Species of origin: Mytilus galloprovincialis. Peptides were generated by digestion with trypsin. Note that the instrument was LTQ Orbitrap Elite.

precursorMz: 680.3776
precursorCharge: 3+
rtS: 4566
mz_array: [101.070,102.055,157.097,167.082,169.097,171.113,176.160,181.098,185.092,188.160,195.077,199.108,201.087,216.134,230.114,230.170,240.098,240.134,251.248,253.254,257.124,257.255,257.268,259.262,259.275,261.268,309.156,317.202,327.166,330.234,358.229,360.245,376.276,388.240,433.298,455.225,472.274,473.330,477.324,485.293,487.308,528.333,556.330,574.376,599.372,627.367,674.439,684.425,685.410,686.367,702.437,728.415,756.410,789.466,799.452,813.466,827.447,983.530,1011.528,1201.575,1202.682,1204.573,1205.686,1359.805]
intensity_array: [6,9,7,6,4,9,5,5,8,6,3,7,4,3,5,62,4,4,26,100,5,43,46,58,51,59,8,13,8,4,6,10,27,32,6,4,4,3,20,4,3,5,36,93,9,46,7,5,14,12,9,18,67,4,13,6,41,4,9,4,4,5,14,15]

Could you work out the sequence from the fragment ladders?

Precursor (3+) at m/z 680.3776: neutral mass 2038.111 Da.

y ions, from the C-terminus, starting at water plus a proton (19.018):
y1 376.276: +357.258 = K(+229.16)
y2 477.324: +101.048 = T
y3 574.376: +97.052 = P
y4 702.437: +128.061 = Q
Going from the last y ion to the whole peptide (MH+): 1336.68 = a gap (residues unknown)

b fragments, read from the N-terminus, starting with one proton (1.007):
b1 317.202: +316.195 = S with the terminal +229.16
b2 388.240: +71.038 = A
b3 485.293: +97.053 = P
b4 556.330: +71.037 = A
b5 627.367: +71.037 = A
b6 756.410: +129.043 = E
b7 827.447: +71.037 = A
b9 1011.528: +184.081 = a gap (could be P + S, in either order)

b 1011.528 plus y 702.437 differs from the neutral mass plus two protons by 326.16 = a gap (residues unknown)

These steps get as far as (tmt)-SAPAAEA[184.081][326.16]QPTK(tmt), leaving the gaps open.

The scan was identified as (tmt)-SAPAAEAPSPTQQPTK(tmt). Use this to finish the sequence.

184.081: PS, 184.085 by calculation
326.16: PTQ, 326.159 by calculation
Its calculated mass is 2038.110 Da, and the precursor gives 2038.111.

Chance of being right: 99%
Labelled peaks: 101.070 immonium Q, 102.055 immonium E, 230.170 intact tag, 240.134 int APA, 309.156 int PTQ-H2O, 317.202 b(1)+, 327.166 int PTQ, 360.245 a(2)+, 376.276 y(1)+, 388.240 b(2)+, 455.225 int PTQQ, 477.324 y(2)+, 485.293 b(3)+, 528.333 a(4)+, 556.330 b(4)+, 574.376 y(3)+, 599.372 a(5)+, 627.367 b(5)+, 684.425 y(4)-H2O+, 685.410 y(4)-NH3+, 702.437 y(4)+, 728.415 a(6)+, 756.410 b(6)+, 813.466 y(5)-NH3+, 827.447 b(7)+, 983.530 a(9)+, 1011.528 b(9)+
Further peaks fit a co-eluting peptide: (tmt)-QNVDLQGK(tmt)/2 at m/z 680.41, with 433.298 y(2)+, 472.274 b(2)+, 674.439 y(4)+, 686.367 b(4)+, 789.466 y(5)+, 799.452 b(5)+